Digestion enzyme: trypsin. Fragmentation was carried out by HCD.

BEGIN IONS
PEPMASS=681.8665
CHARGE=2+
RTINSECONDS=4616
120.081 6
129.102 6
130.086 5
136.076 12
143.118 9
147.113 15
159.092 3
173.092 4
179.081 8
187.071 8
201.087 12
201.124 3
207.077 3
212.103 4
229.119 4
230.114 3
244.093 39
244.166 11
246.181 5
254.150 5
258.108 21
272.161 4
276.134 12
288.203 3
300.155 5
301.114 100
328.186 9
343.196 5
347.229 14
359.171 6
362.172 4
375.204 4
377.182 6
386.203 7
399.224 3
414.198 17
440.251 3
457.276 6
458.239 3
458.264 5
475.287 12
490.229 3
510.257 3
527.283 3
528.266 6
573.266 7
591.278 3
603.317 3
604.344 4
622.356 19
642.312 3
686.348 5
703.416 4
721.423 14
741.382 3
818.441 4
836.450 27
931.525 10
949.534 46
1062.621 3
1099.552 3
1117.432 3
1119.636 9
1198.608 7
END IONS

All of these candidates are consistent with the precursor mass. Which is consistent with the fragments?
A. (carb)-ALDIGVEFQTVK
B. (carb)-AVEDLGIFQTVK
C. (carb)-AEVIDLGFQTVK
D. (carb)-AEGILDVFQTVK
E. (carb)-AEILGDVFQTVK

Selected: D, (carb)-AEGILDVFQTVK. The number of matched b and y ions is 6 for A, 6 for B, 8 for C, 16 for D and 12 for E.

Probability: 0.99
Marked peaks: 301.11 -> b(3), 949.53 -> y(8), 244.09 -> b(2), 836.45 -> y(7), 622.36 -> y(5), 414.20 -> b(4), 147.11 -> y(1), 721.42 -> y(6), 347.23 -> y(3), 475.29 -> y(4), 276.13 -> internal FQ, 931.53 -> y(8)-18, 1119.64 -> y(10), 328.19 -> internal LDV, 187.07 -> internal EG, 1198.61 -> b(11)-18, 386.20 -> a(4), 129.10 -> y(1)-18, 359.17 -> internal FQT-18, 377.18 -> internal FQT, 457.28 -> y(4)-18, 120.08 -> F immonium, 458.26 -> y(4)-17, 300.16 -> internal EGI, 130.09 -> y(1)-17, 246.18 -> y(2), 818.44 -> y(7)-18, 604.34 -> y(5)-18, 362.17 -> internal DVF, 375.20 -> internal VFQ, 229.12 -> internal LD, 212.10 -> internal QT-18, 703.42 -> y(6)-18, 230.11 -> internal QT, 741.38 -> b(7), 201.12 -> internal TV, 642.31 -> b(6), 1062.62 -> y(9), 490.23 -> internal DVFQ, 399.22 -> internal GILD, 527.28 -> b(5)